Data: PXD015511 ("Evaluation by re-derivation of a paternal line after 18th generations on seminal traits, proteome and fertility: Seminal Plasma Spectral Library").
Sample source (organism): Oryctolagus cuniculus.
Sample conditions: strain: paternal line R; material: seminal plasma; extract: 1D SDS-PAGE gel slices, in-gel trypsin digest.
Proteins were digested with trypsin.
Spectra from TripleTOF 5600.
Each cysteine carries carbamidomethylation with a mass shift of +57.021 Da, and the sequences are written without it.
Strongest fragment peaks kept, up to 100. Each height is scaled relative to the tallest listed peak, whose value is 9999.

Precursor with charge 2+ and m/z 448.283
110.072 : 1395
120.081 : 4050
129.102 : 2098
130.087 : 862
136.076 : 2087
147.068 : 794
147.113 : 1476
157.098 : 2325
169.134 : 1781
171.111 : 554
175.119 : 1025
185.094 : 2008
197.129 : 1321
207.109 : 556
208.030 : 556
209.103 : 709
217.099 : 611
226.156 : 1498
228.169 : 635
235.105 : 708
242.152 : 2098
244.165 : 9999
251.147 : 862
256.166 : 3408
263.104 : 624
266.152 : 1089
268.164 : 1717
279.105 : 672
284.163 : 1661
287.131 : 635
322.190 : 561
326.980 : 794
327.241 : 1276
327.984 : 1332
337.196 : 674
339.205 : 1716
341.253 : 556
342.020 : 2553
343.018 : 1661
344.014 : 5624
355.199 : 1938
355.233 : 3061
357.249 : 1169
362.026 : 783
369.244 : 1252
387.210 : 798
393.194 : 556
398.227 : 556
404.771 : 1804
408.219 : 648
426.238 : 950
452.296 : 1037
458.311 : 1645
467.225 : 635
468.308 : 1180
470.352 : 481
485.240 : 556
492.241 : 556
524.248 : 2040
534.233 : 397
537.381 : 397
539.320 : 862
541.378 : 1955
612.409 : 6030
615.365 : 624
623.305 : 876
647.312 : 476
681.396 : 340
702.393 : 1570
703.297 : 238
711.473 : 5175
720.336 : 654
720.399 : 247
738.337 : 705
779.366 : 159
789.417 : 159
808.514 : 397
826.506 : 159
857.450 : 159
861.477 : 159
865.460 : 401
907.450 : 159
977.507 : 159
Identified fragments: 147.113 = y1+; 244.165 = y2+; 357.249 = y3+; 541.378 = y5+; 612.409 = y6+; 711.473 = y7+; 808.514 = y8+; 404.771 = y8++; 185.094 = b2+; 284.163 = b3+; 355.199 = b4+; 426.238 = b5+; 539.320 = b6+; 129.102 = y1-H2O+; 130.087 = y1-NH3+; 226.156 = y2-H2O+; 266.152 = b3-H2O+; 408.219 = b5-H2O+; 157.098 = a2+; 256.166 = a3+; 242.152 = VAA internal; 268.164 = PVA internal; 339.205 = PVAA internal; 355.233 = VAAI internal
Match: SPVAAILPK (prob. 0.99)
Elemental formula: C42H74N10O11; Monoisotopic mass: 894.5539 Da; Intensity explained: 51%; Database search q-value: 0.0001; Source protein: Ectonucleotide pyrophosphatase/phosphodiesterase family member 5 (ENPP5, G1T4E0); Location: 267-275; Precursor neutral mass: 894.551 Da; Residues the ladder does not order: none